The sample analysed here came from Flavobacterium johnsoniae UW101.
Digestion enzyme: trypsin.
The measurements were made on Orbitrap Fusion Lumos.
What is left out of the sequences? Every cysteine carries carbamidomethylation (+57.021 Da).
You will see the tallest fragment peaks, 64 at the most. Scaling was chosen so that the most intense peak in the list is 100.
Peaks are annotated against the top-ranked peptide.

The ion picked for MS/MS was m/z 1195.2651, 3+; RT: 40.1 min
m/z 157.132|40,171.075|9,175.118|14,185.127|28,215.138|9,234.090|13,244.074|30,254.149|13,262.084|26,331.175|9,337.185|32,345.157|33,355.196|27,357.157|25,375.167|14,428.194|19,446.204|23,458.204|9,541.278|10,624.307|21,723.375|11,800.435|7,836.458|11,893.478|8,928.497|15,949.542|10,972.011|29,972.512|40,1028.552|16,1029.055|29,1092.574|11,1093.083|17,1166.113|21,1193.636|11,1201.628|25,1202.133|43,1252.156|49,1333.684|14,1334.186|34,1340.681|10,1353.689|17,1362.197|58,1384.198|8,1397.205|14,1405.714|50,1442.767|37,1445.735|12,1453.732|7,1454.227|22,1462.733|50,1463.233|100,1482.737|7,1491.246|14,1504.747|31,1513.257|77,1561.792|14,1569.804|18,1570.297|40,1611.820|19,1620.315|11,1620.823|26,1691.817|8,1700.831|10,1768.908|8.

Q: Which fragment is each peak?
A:
y1 175.118
y5 624.307
y6 723.375
y7 836.458
y8 949.542
y13 1442.767
y16²⁺ 928.497
y17²⁺ 972.011
y18²⁺ 1028.552
y19²⁺ 1092.574
y20²⁺ 1166.113
y21²⁺ 1201.628
y22²⁺ 1252.156
y23²⁺ 1333.684
y24²⁺ 1362.197
y25²⁺ 1405.714
y26²⁺ 1462.733
y27²⁺ 1513.257
y28²⁺ 1569.804
y29²⁺ 1620.315
b2 185.127
b3 345.157
b4 446.204
y24-NH3²⁺ 1353.689
y25-NH3²⁺ 1397.205
y26-H2O²⁺ 1453.732
y26-NH3²⁺ 1454.227
y27-NH3²⁺ 1504.747
y29-NH3²⁺ 1611.820
y30-NH3²⁺ 1691.817
b4-H2O 428.194
b5-H2O 541.278
a2 157.132
int. TL 215.138
int. CT-CO 234.090
int. CT-H2O 244.074
int. CT 262.084
int. ICT-H2O 357.157
int. ICT 375.167
y17²⁺+i 972.512
y18²⁺+i 1029.055
y19²⁺+i 1093.083
y21²⁺+i 1202.133
y23²⁺+i 1334.186
y26²⁺+i 1463.233
y28²⁺+i 1570.297
y29²⁺+i 1620.823

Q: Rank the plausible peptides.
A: AICTLTNSGYTAFQISAWRPSTAHILVFTSNR
How sure: 99%
Alternatives: none close

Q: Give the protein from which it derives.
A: Pyruvate kinase (Fjoh_1141, A5FKV1), residues 377 to 408.

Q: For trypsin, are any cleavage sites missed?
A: No site was missed.